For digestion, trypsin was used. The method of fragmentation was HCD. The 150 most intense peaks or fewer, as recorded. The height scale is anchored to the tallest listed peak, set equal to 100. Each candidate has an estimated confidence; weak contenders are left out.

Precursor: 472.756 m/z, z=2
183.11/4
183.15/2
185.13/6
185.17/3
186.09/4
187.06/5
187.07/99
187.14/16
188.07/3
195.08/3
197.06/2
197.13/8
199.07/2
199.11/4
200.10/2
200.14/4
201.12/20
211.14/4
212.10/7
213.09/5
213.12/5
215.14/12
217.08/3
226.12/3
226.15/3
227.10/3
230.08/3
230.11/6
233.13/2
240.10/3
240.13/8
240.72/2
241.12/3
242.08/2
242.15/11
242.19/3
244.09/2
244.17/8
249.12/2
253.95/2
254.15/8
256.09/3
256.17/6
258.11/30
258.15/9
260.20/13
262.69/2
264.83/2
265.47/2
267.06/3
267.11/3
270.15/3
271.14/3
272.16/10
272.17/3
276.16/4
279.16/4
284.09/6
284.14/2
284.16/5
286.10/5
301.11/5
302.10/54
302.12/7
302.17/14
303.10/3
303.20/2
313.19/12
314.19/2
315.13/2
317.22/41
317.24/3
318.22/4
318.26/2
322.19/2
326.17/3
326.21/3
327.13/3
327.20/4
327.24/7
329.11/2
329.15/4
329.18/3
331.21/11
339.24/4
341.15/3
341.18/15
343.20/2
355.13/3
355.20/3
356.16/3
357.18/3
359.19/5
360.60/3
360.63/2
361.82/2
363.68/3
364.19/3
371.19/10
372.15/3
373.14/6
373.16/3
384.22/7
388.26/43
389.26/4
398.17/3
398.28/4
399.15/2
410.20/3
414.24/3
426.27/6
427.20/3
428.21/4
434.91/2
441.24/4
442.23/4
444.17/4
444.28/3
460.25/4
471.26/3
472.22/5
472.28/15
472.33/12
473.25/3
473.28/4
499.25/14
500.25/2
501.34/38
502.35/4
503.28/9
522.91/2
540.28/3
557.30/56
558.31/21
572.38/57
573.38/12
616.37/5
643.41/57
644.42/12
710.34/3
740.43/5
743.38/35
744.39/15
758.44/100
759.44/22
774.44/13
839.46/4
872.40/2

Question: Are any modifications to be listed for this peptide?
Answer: No modifications to list.

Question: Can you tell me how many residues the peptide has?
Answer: 10 residues long.

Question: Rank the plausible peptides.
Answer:
#1 DADAALAGLK 99%

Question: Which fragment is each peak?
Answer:
| m/z | ion |
|---|---|
| 260.20 | y2 |
| 317.22 | y3 |
| 388.26 | y4 |
| 501.34 | y5 |
| 572.38 | y6 |
| 643.41 | y7 |
| 758.44 | y8 |
| 187.07 | b2 |
| 302.10 | b3 |
| 373.14 | b4 |
| 444.17 | b5 |
| 242.19 | y2-H2O |
| 740.43 | y8-H2O |
| 284.09 | b3-H2O |
| 355.13 | b4-H2O |
| 185.13 | internal AL |
| 242.15 | internal LAG |
| 256.17 | internal AAL |
| 258.11 | internal ADA |
| 313.19 | internal ALAG |
| 327.20 | internal AALA |
| 329.15 | internal ADAA |
| 371.19 | internal DAAL |
| 188.07 | b2 13C |
| 303.10 | b3 13C |
| 318.22 | y3 13C |
| 389.26 | y4 13C |
| 502.35 | y5 13C |
| 573.38 | y6 13C |
| 644.42 | y7 13C |
| 759.44 | y8 13C |

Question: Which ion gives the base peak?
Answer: m/z 758.44 is assigned as y8, that is, the last 8 residues (DAALAGLK), charge 1+.